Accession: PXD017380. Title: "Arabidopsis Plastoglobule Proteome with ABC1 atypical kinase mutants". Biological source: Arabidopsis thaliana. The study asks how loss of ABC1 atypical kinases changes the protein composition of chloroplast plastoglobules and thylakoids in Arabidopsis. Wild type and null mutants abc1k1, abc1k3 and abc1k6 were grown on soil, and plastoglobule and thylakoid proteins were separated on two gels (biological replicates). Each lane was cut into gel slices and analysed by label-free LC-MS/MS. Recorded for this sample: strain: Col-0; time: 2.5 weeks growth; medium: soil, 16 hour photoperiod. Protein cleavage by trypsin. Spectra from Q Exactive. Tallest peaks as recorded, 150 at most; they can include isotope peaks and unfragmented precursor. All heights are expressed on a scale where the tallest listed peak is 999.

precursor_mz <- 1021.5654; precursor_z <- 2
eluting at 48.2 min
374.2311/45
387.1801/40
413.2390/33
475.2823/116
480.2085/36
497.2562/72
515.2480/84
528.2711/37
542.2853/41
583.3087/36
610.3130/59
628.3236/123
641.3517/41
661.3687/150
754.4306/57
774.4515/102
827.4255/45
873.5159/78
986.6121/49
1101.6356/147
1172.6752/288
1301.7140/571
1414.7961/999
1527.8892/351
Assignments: y5 at 475.28 | y6 at 661.37 | y7 at 774.45 | y8 at 873.52 | y9 at 986.61 | y10 at 1101.64 | y11 at 1172.68 | y12 at 1301.71 | y13 at 1414.80 | y14 at 1527.89 | b4 at 387.18 | b5 at 515.25 | b6 at 628.32 | b6-H2O at 610.31
Assignment: GLESQIIEADIVLWTVGAK
Confidence: very high, 99%
Mods: none | Molecular formula: C93H152N22O29 | Monoisotopic mass: 2041.1096 Da | Precursor mass error: +3.3 ppm | Backbone bonds with an ion: 11 of 18